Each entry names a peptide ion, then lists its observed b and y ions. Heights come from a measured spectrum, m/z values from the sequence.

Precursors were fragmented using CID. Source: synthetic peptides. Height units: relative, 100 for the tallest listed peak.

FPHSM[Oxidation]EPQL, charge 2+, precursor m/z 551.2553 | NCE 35
260.160 2 y2
357.213 16 y3
382.187 2 b3
421.679 5 b7++
469.219 3 b4
477.721 11 y8++
486.256 100 y4
616.255 3 b5
720.323 1 y6
745.297 25 b6
842.350 2 b7
970.409 6 b8

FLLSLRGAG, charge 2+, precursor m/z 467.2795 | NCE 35
204.098 1 y3
261.160 46 b2
337.203 5 y7++
360.199 5 y4
365.734 2 b6++
374.244 17 b3
393.745 2 y8++
429.763 21 b8++
461.276 4 b4
473.283 9 y5
560.315 42 y6
574.360 2 b5
673.399 100 y7
730.461 6 b6
786.483 2 y8
787.482 2 b7

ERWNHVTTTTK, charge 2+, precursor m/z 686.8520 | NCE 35
248.160 13 y2
286.151 13 b2
349.208 19 y3
362.170 12 b5++
394.219 1 y7++
411.704 20 b6++
450.256 29 y4
451.241 4 y8++
462.228 26 b7++
472.230 5 b3
512.752 14 b8++
544.280 3 y9++
551.304 75 y5
563.275 11 b9++
586.273 28 b4
613.799 31 b10++
622.331 96 y10++
650.372 29 y6
723.332 36 b5
787.431 18 y7
822.401 100 b6
901.474 5 y8
923.448 27 b7
1024.496 13 b8
1087.553 19 y9
1125.544 18 b9
1226.591 11 b10

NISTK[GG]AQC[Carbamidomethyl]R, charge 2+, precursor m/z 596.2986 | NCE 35
175.119 4 y1
228.134 21 b2
315.166 18 b3
329.680 4 b5++
335.150 36 y2
365.198 5 b6++
388.695 11 y5++
416.214 7 b4
429.227 3 b7++
439.219 10 y6++
463.208 43 y3
482.735 89 y7++
509.243 15 b8++
534.245 70 y4
539.277 100 y8++
658.352 17 b5
729.389 20 b6
776.383 39 y5
857.448 20 b7
877.431 42 y6
964.463 57 y7
1017.478 13 b8
1077.547 5 y8

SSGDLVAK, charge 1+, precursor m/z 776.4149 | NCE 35
218.150 2 y2
317.218 42 y3
347.120 38 b4
430.302 85 y4
460.204 57 b5
545.329 9 y5
559.272 100 b6
602.351 42 y6
630.309 59 b7
689.383 5 y7

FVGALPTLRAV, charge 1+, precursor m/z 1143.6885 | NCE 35
345.224 2 y3
375.203 2 b4
458.309 7 y4
488.287 4 b5
559.356 3 y5
585.340 2 b6
656.409 28 y6
686.387 6 b7
769.493 12 y7
799.471 14 b8
840.530 7 y8
897.552 12 y9
955.572 100 b9
996.620 5 y10
1026.609 50 b10

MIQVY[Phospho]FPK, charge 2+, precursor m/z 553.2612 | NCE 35
244.166 8 y2
245.132 40 b2
373.190 57 b3
391.234 14 y3
472.259 24 b4
487.741 20 y7++
634.264 69 y4
715.288 11 b5
733.332 100 y5
861.391 83 y6
862.357 24 b6
959.410 3 b7
974.475 7 y7

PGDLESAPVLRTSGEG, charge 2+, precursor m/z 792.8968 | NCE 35
270.108 15 b3
383.193 7 b4
409.722 5 y8++
450.183 2 y5
493.767 4 y10++
512.235 19 b5
568.309 2 b11++
599.267 4 b6
606.284 15 y6
618.833 2 b12++
662.349 4 b13++
670.304 14 b7
719.368 10 y7
755.381 13 b15++
767.357 1 b8
818.437 3 y8
866.425 4 b9
915.489 100 y9
979.509 5 b10
986.527 20 y10
1073.559 43 y11
1135.611 4 b11
1202.601 16 y12
1236.658 2 b12
1315.685 4 y13
1430.712 1 y14

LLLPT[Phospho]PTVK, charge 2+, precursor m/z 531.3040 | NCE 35
227.175 50 b2
340.259 31 b3
361.678 4 y6++
418.220 63 y7++
437.312 3 b4
444.282 3 y4
474.762 2 y8++
625.296 2 y5
722.348 100 y6
835.432 45 y7
948.517 1 y8

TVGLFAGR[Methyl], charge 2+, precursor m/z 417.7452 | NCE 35
201.123 33 b2
246.156 3 y2
258.145 4 b3
317.193 9 y3
317.687 1 y6++
371.229 17 b4
464.262 30 y4
518.297 4 b5
577.346 3 y5
589.334 1 b6
634.367 100 y6